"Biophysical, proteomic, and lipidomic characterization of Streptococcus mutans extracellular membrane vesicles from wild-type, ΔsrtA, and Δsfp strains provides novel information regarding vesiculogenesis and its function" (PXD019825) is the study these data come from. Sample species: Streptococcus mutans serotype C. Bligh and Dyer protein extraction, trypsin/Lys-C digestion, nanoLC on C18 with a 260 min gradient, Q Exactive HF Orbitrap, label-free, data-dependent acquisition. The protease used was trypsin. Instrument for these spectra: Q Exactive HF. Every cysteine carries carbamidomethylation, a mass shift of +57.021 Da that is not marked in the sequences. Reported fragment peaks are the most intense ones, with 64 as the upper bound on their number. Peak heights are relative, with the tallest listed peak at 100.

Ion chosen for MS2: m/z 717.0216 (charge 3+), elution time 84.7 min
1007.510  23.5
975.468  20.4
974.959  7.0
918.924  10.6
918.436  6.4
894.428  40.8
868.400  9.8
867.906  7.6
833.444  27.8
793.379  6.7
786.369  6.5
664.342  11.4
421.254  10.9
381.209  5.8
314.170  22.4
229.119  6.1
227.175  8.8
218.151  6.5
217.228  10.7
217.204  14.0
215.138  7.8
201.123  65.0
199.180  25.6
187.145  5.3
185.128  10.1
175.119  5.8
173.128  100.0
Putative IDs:
1. TVLTYGTGTEAAIPGLYQAGK, carrying a calcium ion in place of two protons (+37.947 Da) at an undetermined site: possible, 40%
Observed mass: 2148.043 Da
Matched peaks: 173.128 -> a2; 185.128 -> int(AI); 187.145 -> int(LT-CO); 201.123 -> b2; 215.138 -> int(LT); 786.369 -> y16²⁺; 833.444 -> y8; 867.906 -> y17²⁺; 868.400 -> y17²⁺ M+1; 918.436 -> y18²⁺; 974.959 -> y19²⁺